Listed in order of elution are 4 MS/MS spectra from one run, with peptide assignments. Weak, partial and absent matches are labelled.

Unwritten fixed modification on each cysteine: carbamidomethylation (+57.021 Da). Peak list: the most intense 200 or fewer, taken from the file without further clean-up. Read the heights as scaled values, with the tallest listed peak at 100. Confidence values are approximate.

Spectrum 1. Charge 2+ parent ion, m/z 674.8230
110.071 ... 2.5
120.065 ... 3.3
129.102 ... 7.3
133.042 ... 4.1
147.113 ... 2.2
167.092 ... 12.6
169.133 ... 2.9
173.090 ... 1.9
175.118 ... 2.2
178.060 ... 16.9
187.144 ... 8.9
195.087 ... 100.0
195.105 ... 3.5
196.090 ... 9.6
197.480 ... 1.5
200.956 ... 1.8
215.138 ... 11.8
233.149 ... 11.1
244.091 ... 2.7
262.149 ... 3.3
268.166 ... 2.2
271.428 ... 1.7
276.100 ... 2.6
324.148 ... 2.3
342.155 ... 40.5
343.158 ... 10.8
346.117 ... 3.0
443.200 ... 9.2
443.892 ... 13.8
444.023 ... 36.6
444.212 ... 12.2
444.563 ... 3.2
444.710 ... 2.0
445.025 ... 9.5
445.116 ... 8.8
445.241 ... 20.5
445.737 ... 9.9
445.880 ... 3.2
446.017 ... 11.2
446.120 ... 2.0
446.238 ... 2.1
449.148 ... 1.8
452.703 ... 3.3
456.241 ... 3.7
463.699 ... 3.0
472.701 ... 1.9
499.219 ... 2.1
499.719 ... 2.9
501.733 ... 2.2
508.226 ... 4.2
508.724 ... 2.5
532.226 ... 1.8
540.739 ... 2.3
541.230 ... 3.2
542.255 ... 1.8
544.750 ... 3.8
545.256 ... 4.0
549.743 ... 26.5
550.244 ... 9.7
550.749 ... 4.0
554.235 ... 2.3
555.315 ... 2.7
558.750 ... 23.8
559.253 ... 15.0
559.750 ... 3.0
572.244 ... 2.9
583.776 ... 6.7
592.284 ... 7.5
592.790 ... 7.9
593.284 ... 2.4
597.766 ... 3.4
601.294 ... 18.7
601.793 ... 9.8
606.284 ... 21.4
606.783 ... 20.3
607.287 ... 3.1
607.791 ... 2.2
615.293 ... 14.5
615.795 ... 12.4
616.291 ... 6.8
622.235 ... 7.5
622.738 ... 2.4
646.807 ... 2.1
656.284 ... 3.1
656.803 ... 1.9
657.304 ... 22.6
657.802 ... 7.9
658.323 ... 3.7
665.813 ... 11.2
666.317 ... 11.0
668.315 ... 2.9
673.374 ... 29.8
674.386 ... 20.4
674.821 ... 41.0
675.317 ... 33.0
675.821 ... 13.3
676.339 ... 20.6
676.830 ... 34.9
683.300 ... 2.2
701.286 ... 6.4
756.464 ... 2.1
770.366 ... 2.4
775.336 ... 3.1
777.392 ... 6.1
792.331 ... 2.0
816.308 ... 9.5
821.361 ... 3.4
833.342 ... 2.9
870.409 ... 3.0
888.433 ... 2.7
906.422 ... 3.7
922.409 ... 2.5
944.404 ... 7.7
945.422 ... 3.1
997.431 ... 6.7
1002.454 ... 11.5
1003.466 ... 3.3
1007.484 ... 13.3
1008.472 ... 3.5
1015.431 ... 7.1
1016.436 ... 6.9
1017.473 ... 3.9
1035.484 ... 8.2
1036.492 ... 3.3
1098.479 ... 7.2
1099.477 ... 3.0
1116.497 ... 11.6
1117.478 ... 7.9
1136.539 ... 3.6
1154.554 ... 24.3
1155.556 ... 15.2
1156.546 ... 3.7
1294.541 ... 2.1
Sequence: GHFTEEDKATIT
Estimated confidence: 99%
Molecular formula: C58H89N15O22 | Precursor mass error: +0.6 ppm | Intensity explained: 53% | Backbone bonds with an ion: 10 of 11
Annotation: 110.071 immonium H, 120.065 y1, 167.092 a2, 173.090 int. AT, 195.087 b2, 196.090 b2 M+1, 215.138 y2-H2O, 233.149 y2, 324.148 b3-H2O, 342.155 b3, 343.158 b3 M+1, 443.200 b4, 463.699 b8-H2O++, 472.701 b8++, 499.219 b9-H2O++, 508.226 b9++, 508.724 b9++ M+1, 549.743 b10-H2O++, 550.244 b10-H2O++ M+1, 550.749 b10-H2O++ M+2, 554.235 b5-H2O, 558.750 b10++, 559.253 b10++ M+1, 559.750 b10++ M+2, 572.244 b5, 606.284 b11-H2O++, 606.783 b11-H2O++ M+1, 607.287 b11-H2O++ M+2, 607.791 b11-H2O++ M+3, 615.293 b11++, 615.795 b11++ M+1, 616.291 b11++ M+2, 665.813 parent-H2O++, 666.317 parent-H2O++ M+1, 674.821 parent++, 675.317 parent++ M+1, 675.821 parent++ M+2, 701.286 b6, 777.392 y7, 816.308 b7, 888.433 y8-H2O, 944.404 b8, 997.431 b9-H2O, 1007.484 y9, 1098.479 b10-H2O, 1099.477 b10-H2O M+1, 1116.497 b10, 1136.539 y10-H2O, 1154.554 y10, 1155.556 y10 M+1

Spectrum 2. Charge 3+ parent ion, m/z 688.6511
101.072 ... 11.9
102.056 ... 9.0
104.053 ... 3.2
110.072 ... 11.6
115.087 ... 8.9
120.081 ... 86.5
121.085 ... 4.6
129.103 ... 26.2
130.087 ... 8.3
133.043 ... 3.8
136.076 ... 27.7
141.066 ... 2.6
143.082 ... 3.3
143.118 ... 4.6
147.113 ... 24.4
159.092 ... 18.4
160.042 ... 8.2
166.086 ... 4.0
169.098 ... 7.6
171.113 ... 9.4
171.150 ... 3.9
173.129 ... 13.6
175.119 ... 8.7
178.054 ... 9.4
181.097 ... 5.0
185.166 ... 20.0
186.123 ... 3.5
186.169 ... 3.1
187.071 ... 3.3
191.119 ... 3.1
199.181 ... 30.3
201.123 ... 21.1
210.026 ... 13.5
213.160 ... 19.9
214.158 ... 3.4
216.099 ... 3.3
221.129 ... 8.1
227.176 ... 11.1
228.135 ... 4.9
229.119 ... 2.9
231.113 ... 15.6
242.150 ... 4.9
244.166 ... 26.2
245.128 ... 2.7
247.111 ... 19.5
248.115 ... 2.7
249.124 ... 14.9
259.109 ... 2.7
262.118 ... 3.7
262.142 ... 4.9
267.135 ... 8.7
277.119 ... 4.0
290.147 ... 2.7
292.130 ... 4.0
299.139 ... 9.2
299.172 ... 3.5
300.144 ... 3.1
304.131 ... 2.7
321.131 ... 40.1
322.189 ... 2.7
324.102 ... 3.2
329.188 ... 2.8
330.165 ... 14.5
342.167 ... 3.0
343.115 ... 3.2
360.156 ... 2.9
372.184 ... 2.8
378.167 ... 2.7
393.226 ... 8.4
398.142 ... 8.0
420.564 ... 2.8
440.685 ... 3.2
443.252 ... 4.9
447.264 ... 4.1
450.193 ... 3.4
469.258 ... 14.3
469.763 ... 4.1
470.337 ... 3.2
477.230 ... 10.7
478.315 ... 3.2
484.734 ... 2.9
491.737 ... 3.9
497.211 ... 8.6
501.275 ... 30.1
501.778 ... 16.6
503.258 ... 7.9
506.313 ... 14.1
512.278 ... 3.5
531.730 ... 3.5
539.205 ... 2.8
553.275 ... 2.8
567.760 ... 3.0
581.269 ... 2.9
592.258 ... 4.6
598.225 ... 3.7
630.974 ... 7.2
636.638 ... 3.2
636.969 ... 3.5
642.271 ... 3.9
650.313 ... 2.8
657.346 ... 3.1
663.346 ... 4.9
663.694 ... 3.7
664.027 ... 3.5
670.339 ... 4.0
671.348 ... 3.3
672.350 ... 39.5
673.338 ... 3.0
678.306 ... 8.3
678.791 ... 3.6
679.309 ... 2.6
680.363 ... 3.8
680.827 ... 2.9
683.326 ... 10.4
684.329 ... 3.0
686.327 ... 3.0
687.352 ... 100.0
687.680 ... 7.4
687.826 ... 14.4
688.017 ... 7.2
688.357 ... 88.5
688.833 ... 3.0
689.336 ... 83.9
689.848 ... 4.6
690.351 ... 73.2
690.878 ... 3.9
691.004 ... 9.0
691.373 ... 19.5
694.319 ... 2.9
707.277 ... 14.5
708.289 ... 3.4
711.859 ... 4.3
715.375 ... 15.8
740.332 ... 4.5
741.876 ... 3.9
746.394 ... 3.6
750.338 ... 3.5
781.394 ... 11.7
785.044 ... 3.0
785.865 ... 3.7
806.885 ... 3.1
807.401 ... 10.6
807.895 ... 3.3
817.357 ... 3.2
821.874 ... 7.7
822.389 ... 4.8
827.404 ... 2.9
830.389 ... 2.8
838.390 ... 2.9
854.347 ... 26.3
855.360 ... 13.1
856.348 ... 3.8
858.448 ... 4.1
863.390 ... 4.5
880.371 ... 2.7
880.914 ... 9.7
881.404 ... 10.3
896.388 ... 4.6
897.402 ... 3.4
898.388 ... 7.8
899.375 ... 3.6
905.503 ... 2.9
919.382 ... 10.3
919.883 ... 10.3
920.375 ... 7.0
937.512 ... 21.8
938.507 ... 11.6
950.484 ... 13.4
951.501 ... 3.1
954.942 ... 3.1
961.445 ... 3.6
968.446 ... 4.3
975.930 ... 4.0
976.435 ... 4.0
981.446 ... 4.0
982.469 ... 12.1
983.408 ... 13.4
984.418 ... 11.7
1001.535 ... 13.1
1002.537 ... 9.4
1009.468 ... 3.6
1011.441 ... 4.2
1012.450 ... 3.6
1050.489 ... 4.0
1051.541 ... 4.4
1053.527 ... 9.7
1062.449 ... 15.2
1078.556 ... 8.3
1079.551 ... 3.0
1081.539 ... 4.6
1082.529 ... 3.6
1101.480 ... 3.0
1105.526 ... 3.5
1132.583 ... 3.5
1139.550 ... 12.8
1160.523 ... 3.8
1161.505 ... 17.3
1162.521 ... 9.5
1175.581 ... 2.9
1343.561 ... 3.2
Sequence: ILNN(deam)GHAFNVEFDDSQDK
Estimated confidence: 65%
Close rivals: ILNNGHAFN(deam)VEFDDSQDK (20%); ILN(deam)NGHAFNVEFDDSQDK (10%)
The doubt is over which residue is modified.
Protein's organism: Homo sapiens
Annotation for the leading candidate: 101.072 immonium Q, 102.056 immonium E, 110.072 immonium H, 120.081 immonium F, 121.085 immonium F M+1, 129.103 y1-H2O, 130.087 y1-NH3, 147.113 y1, 199.181 a2, 227.176 b2, 262.142 y2, 372.184 y3-H2O, 477.230 y4, 491.737 b9++, 592.258 y5, 650.313 b6, 707.277 y6, 854.347 y7, 919.382 y16++, 919.883 y16++ M+1, 975.930 y17++, 976.435 y17++ M+1, 982.469 b9, 983.408 y8, 984.418 y8 M+1, 1081.539 b10, 1343.561 y11

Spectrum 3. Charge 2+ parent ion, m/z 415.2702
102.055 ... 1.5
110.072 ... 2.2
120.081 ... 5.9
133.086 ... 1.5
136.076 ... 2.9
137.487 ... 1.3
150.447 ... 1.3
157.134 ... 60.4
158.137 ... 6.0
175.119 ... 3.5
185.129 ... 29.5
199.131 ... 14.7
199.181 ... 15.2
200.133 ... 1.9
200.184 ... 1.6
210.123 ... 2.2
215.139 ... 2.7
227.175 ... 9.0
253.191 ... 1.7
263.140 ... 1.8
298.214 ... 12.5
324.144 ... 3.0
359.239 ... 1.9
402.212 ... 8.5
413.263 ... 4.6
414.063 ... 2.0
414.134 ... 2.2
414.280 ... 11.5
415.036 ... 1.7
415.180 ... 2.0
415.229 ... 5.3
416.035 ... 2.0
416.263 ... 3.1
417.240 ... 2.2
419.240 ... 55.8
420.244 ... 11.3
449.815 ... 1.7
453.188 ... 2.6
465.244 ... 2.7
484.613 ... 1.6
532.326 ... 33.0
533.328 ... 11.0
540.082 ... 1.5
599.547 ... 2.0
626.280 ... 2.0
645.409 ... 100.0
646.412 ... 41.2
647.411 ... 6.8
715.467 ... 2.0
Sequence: AIIIPFR
Estimated confidence: 90%
Molecular formula: C41H68N10O8 | Precursor mass error: +4.4 ppm | Intensity explained: 81% | Backbone bonds with an ion: 4 of 6
Annotation: 120.081 immonium F, 157.134 a2, 158.137 a2 M+1, 175.119 y1, 185.129 b2, 199.181 int. II-CO, 200.184 int. II-CO M+1, 227.175 int. II, 298.214 b3, 402.212 y3-NH3, 419.240 y3, 420.244 y3 M+1, 532.326 y4, 533.328 y4 M+1, 645.409 y5, 646.412 y5 M+1, 647.411 y5 M+2

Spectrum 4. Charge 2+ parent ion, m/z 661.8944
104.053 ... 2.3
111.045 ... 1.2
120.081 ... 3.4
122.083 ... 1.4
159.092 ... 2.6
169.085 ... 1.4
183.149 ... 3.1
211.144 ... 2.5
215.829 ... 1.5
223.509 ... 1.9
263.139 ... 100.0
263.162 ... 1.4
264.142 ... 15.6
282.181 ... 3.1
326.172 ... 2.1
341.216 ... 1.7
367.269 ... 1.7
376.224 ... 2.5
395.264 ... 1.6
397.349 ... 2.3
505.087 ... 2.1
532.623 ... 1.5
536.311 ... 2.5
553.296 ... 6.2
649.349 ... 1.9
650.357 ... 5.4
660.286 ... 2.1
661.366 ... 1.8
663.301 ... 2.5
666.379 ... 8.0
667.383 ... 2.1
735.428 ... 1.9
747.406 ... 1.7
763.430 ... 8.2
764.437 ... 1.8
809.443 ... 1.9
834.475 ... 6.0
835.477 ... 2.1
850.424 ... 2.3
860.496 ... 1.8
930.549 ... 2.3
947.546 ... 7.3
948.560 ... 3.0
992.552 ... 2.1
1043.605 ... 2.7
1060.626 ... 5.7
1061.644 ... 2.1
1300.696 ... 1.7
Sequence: LAPLPLDNILPF
Estimated confidence: 65%
Annotation: 120.081 immonium F, 183.149 int. PL-CO, 211.144 int. PL, 263.139 y2, 264.142 y2 M+1, 282.181 b3, 326.172 int. PLD, 341.216 int. NIL, 367.269 a4, 376.224 y3, 395.264 b4, 536.311 int. PLPLD, 553.296 int. PLDNI, 666.379 int. PLDNIL, 667.383 int. PLDNIL M+1, 834.475 b8, 835.477 b8 M+1, 947.546 b9, 1043.605 b10-NH3, 1060.626 b10

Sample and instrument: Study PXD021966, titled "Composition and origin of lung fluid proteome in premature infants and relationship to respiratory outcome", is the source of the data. The sample was prepared from Homo sapiens. Sample conditions: material: tracheal aspirate; clinical group: intubated premature infant with lung injury. The digest was prepared with trypsin. Tandem mass spectra were obtained on Q Exactive by means of HCD fragmentation.